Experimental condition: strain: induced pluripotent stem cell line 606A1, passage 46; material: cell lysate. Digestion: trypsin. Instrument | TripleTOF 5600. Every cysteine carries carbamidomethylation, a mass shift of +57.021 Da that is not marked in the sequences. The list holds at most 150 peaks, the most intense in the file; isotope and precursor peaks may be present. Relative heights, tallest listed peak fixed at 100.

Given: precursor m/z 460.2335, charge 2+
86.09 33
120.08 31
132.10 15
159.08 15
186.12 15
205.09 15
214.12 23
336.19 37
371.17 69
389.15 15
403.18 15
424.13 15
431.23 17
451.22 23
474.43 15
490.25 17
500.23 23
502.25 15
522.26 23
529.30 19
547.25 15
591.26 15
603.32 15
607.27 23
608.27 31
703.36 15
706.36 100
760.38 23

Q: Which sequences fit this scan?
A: GGVPSWFGL - 98%

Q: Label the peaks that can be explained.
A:
imm F	120.08
y1	132.10
a3	186.12
b3	214.12
y3	336.19
y4	522.26

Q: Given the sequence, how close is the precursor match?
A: The theoretical m/z is 460.2373, which gives an error of -8.2 ppm.

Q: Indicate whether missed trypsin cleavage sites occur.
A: Missed sites: 0.